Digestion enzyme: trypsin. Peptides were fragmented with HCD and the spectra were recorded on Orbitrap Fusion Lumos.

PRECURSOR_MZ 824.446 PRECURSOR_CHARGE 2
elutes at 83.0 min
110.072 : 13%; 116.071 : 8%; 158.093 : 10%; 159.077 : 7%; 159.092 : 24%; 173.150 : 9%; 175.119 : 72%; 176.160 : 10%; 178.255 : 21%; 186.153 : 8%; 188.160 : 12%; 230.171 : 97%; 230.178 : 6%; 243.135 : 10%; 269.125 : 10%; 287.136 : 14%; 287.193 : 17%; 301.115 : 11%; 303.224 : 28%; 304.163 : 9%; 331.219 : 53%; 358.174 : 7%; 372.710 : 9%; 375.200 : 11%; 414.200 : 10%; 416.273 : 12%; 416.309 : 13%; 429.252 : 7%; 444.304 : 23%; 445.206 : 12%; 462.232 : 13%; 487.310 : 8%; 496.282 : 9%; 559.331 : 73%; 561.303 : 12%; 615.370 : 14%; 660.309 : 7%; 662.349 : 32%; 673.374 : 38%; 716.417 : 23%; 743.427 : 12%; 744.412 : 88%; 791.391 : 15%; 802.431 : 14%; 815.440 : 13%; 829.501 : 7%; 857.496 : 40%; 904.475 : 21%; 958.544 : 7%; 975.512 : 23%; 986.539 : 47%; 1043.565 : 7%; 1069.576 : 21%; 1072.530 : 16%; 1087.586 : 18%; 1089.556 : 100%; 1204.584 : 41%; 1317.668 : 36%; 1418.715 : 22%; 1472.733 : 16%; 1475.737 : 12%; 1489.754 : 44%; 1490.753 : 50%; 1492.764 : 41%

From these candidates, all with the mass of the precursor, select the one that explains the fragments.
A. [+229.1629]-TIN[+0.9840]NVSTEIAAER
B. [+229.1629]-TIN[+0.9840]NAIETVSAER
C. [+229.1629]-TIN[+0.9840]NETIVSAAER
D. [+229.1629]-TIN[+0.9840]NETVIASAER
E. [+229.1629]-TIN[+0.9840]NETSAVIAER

Answer: B
The matched b and y ions number 11 for A, 20 for B, 11 for C, 12 for D and 11 for E.

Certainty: 99%
Assignments: y1-NH3 = 158.093, SA internal = 159.077, y1 = 175.119, intact tag = 230.171, IE internal = 243.135, y2-NH3 = 287.136, N[+0.9840]NA internal = 301.115, a1 = 303.224, y2 = 304.163, b1 = 331.219, y3-NH3 = 358.174, y3 = 375.200, IN[+0.9840]NA internal = 414.200, a2 = 416.309, b2 = 444.304, y4-NH3 = 445.206, y4 = 462.232, b3 = 559.331, y5 = 561.303, y6 = 662.349, b4 = 673.374, a5 = 716.417, b5 = 744.412, y7 = 791.391, precursor-H2O²⁺ = 815.440, a6 = 829.501, b6 = 857.496, y8 = 904.475, a7 = 958.544, y9 = 975.512, b7 = 986.539, b8-H2O = 1069.576, y10-NH3 = 1072.530, b8 = 1087.586, y10 = 1089.556, y11 = 1204.584, y12 = 1317.668